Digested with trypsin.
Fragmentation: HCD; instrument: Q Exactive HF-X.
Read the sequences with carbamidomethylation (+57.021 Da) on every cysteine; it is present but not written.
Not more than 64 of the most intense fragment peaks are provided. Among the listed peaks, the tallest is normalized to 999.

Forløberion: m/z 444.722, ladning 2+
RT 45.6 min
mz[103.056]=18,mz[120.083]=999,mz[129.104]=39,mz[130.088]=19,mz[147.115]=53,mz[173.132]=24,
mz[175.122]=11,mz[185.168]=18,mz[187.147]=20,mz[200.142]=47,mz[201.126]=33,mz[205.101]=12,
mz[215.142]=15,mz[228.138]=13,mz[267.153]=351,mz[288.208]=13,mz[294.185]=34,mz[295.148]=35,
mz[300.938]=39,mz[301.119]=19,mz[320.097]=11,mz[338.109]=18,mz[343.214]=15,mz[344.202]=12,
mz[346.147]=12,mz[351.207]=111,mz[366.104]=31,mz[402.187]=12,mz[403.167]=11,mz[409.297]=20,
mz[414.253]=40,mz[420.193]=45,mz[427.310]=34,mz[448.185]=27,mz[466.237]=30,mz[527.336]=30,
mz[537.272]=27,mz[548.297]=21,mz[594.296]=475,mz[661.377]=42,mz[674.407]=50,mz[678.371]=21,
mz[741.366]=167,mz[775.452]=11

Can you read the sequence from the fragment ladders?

The neutral mass calculated from the precursor m/z 444.722 and charge 2+ is 887.429 Da.

y ladder, read from the C-terminal end, beginning with water plus a proton (19.018):
y1 147.115: +128.097 = K
y2 294.185: +147.070 = F
y3 351.207: +57.022 = G
y4 466.237: +115.030 = D
y5 537.272: +71.035 = A
y6 594.296: +57.024 = G
y7 741.366: +147.070 = F
What remains between the final y ion and the whole peptide (MH+)? 147.07 = F

Match: FFGADGFK, calculated mass 887.418 Da.

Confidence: 99%
Peak assignments: 120.083 [Imm-F], 129.104 [y1-18], 130.088 [y1-17], 147.115 [y1], 205.101 [int(FG)], 267.153 [a2], 294.185 [y2], 295.148 [b2], 301.119 [int(GADG)], 351.207 [y3], 466.237 [y4], 537.272 [y5], 594.296 [y6], 741.366 [y7]